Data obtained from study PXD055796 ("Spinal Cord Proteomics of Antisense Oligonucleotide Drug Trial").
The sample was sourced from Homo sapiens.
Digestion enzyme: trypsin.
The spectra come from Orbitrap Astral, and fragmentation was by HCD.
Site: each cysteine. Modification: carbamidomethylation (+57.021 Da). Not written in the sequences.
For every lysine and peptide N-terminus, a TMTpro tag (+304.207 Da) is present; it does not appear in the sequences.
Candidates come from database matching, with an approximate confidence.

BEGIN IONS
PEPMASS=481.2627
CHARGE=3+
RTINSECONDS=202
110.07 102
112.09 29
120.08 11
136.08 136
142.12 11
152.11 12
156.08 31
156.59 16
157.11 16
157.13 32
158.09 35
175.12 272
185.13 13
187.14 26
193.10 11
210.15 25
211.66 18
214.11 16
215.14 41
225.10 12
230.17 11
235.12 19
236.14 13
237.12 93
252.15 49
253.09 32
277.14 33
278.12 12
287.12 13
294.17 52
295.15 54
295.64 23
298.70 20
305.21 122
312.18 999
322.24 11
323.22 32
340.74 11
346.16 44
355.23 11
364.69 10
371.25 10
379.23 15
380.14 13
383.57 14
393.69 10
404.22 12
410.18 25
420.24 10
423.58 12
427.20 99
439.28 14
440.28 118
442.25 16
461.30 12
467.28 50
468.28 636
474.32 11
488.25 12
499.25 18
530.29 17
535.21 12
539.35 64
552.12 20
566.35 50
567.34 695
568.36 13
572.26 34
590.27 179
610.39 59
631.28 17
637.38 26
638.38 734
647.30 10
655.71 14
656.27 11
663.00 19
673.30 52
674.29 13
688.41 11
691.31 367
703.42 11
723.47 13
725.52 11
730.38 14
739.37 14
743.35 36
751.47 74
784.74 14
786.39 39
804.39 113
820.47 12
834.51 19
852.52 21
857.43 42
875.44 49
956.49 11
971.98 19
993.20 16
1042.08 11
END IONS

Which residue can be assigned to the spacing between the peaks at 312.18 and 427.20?
For a gap of 115.02, the match is aspartate (D), with residue mass 115.03.

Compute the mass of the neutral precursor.
1440.766 Da, i.e. (m/z − 1.00728) × 3.

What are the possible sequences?
YVALTYDHR 0.99

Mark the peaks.
immonium H 110.07
immonium R-NH3 112.09
immonium Y 136.08
y2++ 156.59
y1-H2O 157.11
AL-CO internal 157.13
y1-NH3 158.09
y1 175.12
AL internal 185.13
LT-CO internal 187.14
y3++ 214.11
LT internal 215.14
DH-CO internal 225.10
DH internal 253.09
y4-NH3++ 287.12
y2-H2O 294.17
y2-NH3 295.15
y4++ 295.64
intact tag 305.21
y2 312.18
y5++ 346.16
TYD internal 380.14
y6-H2O++ 393.69
y3-NH3 410.18
y3 427.20
a1 440.28
b1 468.28
a2 539.35
b2 567.34
y4-H2O 572.26
y4 590.27
a3 610.39
b3 638.38
y5-H2O 673.30
y5-NH3 674.29
y5 691.31
a4 723.47
b4 751.47
y6-H2O 786.39
y6 804.39
b5-H2O 834.51
b5 852.52
y7-H2O 857.43
y7 875.44
y8-H2O 956.49

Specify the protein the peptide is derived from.
Dihydrolipoyllysine-residue succinyltransferase component of 2-oxoglutarate dehydrogenase complex, mitochondrial (DLST, P36957), residues 417 to 425.